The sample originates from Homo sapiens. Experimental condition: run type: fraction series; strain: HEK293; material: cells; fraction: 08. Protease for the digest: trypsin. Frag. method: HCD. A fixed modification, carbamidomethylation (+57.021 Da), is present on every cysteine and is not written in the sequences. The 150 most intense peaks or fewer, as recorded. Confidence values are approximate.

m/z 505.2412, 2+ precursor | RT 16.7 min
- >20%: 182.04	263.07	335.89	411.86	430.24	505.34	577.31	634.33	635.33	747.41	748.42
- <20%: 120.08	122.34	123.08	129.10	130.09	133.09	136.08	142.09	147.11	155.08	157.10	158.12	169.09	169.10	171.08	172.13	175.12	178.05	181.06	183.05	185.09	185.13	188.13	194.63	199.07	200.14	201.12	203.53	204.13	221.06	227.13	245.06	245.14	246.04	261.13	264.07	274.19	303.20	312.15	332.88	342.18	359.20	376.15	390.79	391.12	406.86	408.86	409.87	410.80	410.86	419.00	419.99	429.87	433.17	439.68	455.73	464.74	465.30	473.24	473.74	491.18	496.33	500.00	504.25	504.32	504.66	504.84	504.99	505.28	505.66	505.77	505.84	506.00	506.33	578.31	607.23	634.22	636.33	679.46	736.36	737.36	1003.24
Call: DM[Oxidation]LGFAPSR
Estimated probability: 99%
Precursor mass error: -2.0 ppm
Explained intensity: 52%
Species: Homo sapiens
Precursor neutral mass: 1008.468 Da
Order not fixed by the main ion series: D1-M2, P7-S8
Assignments:
* 120.08 = F immonium
* 157.10 = int. PS-CO
* 169.10 = int. AP
* 175.12 = y1
* 185.09 = int. PS
* 199.07 = b2-CH4SO
* 245.06 = b2-H2O
* 261.13 = int. M[Oxidation]L
* 263.07 = b2
* 264.07 = b2 iso1
* 312.15 = b3-CH4SO
* 342.18 = y3-NH3
* 359.20 = y3
* 376.15 = b3
* 430.24 = y4
* 433.17 = b4
* 473.24 = parent-CH4SO²⁺
* 473.74 = parent-CH4SO²⁺ iso1
* 577.31 = y5
* 578.31 = y5 iso1
* 634.33 = y6
* 635.33 = y6 iso1
* 636.33 = y6 iso2
* 747.41 = y7
* 748.42 = y7 iso1